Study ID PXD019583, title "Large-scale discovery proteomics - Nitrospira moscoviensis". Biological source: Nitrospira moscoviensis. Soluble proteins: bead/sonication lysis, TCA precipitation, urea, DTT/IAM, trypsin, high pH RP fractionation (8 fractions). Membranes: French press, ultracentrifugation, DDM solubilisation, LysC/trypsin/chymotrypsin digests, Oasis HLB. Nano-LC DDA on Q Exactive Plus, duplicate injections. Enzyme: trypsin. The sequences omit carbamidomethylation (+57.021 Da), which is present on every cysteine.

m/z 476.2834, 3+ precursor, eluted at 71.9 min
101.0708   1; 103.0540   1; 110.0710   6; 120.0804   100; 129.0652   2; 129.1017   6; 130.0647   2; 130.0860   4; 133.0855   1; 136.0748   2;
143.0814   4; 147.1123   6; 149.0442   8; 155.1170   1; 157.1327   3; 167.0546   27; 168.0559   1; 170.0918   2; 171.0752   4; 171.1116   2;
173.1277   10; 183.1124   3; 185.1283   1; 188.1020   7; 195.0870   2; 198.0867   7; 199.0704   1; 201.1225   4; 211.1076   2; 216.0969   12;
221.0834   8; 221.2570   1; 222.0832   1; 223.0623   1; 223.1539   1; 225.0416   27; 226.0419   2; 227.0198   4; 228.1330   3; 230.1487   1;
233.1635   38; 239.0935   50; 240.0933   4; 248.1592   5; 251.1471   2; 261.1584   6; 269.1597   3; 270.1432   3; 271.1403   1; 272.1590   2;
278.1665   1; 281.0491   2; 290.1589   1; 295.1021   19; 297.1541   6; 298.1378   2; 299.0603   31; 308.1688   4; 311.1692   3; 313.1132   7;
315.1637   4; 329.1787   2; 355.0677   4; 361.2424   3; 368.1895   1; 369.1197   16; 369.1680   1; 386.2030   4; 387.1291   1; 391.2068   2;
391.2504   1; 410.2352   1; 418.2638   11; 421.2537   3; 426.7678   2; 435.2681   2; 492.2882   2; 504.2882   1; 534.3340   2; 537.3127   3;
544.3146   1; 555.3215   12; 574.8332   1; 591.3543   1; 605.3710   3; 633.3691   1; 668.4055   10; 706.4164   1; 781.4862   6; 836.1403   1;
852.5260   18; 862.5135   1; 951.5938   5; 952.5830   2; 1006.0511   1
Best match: FLNTVAILHGLTK
Reliability: secure, 99%
Close rivals: -
PTMs: none
Elemental formula: C67H111N17O17
Intensity explained: 53%
Backbone bonds with an ion: 10 of 12
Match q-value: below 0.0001
Organism: Nitrospira moscoviensis
Measured neutral mass: 1425.828 Da
Interpreted peaks:
imm H	110.0710
imm F	120.0804
y1-H2O	129.1017
y1-NH3	130.0860
y1	147.1123
int(AI-CO)	157.1327
int(VA)	171.1116
int(AI)	185.1283
int(NT-CO)	188.1020
int(HG)	195.0870
int(NT-H2O)	198.0867
y4-NH3++	201.1225
int(NT)	216.0969
int(LH-CO)	223.1539
int(LN)	228.1330
y2-H2O	230.1487
a2	233.1635
y2	248.1592
int(LH)	251.1471
b2	261.1584
y5-H2O++	269.1597
int(TVA)	272.1590
y5++	278.1665
int(NTV-H2O)	297.1541
int(LHG)	308.1688
int(LNT-H2O)	311.1692
int(NTV)	315.1637
int(LNT)	329.1787
y3	361.2424
int(NTVA)	386.2030
y7++	391.2504
y4	418.2638
int(ILHG)	421.2537
y8++	426.7678
int(AILH)	435.2681
y5-H2O	537.3127
y5	555.3215
y6	668.4055
y7	781.4862
y8	852.5260
y9	951.5938